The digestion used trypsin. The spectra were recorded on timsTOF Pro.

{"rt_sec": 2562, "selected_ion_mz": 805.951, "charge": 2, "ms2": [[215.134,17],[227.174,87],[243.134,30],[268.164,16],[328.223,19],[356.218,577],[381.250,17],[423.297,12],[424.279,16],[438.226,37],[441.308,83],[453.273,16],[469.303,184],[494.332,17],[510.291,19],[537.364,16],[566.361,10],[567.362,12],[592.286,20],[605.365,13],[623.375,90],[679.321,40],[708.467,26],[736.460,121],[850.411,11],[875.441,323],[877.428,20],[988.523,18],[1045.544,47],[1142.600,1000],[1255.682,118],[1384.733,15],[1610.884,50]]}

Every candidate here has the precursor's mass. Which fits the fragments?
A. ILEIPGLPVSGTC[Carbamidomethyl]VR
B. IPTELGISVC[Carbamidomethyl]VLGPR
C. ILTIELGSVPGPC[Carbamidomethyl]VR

The answer is A, ILEIPGLPVSGTC[Carbamidomethyl]VR. Matched fragment ions of the b and y series: 15 for A, 0 for B and 4 for C.

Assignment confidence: 99%
Assigned peaks: 227.174 (b2), 243.134 (int(LE)), 268.164 (int(IPG)), 328.223 (a3), 356.218 (b3), 381.250 (int(IPGL)), 438.226 (y8^2+), 441.308 (a4), 453.273 (int(LEIP)), 469.303 (b4), 566.361 (b5), 592.286 (y5), 605.365 (b6-H2O), 623.375 (b6), 679.321 (y6), 708.467 (a7), 736.460 (b7), 875.441 (y8), 988.523 (y9), 1045.544 (y10), 1142.600 (y11), 1255.682 (y12), 1384.733 (y13), 1610.884 (precursor)